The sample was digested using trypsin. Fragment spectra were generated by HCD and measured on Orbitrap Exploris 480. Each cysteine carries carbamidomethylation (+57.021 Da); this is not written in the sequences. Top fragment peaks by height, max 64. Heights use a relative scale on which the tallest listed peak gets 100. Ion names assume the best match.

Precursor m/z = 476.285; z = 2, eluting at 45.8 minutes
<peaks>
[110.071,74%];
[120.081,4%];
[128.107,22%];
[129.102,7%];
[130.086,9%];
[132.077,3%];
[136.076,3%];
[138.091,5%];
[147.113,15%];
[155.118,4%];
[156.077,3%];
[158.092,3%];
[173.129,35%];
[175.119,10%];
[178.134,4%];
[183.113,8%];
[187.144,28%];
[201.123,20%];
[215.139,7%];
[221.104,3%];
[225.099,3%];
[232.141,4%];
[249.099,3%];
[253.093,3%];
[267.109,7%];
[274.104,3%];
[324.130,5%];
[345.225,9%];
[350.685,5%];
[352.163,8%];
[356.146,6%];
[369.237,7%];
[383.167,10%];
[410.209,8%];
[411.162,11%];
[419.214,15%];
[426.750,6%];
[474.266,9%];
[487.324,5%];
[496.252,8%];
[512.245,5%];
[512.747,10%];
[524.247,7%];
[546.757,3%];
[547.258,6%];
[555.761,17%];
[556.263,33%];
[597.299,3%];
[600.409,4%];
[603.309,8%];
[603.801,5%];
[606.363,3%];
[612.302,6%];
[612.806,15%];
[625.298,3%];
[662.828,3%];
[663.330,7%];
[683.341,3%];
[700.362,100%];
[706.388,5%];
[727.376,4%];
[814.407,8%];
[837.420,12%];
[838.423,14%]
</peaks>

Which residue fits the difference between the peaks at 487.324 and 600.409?
A residue mass of 113.084, that of leucine or isoleucine (L/I), matches the observed gap of 113.085.

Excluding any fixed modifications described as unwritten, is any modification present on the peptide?
No modifications to list.

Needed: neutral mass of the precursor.
Mass (neutral) 950.555 Da, computed as (m/z − 1.00728) × 2.

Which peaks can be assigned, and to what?
m/z 147.113: y1
m/z 487.324: y5
m/z 600.409: y6
m/z 369.237: y7++
m/z 426.750: y8++
m/z 352.163: b3
m/z 706.388: b7
m/z 129.102: y1-H2O
m/z 130.086: y1-NH3
m/z 110.071: immonium H

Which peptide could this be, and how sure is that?
VDHIGIAVK [0.99]
Further peaks fit a co-eluting peptide: VTLSGEHPEELGR, charge 3, m/z 475.24; its peaks: y1 175.119, b2 201.123, y2 232.141, y3 345.225, y4 474.266, y5 603.309, y6 700.362, y7 837.420